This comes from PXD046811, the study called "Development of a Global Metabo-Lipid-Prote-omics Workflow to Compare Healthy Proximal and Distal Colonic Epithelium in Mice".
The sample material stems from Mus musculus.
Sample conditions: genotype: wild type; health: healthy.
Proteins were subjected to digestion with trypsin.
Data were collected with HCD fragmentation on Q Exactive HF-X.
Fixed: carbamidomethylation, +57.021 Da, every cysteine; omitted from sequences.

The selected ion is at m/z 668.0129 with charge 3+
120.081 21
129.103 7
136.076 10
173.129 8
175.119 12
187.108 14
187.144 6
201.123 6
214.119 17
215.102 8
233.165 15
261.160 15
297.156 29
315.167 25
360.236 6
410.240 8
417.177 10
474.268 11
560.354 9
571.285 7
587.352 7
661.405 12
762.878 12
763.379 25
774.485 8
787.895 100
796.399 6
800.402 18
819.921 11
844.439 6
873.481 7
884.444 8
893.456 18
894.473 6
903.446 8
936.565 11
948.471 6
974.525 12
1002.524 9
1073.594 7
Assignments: 175.119 is y1 +R; 474.268 is y4 +EAV; 903.446 is y8; 1002.524 is y9 +V; 787.895 is y15^2; 844.439 is y16^2 +I; 214.119 is b2 +VN; 315.167 is b3 +T; 571.285 is y5-18; 297.156 is b3-18; 410.240 is b4-18; 417.177 is PGFD internal; 120.081 is imm. F
ID: VNTIPGFDGVVKDADEAVR, fairly high
Modifications: none
Calculated monoisotopic mass: 2001.0167 Da
Mass error: +0.1 ppm
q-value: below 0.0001
Protein's organism: Mus musculus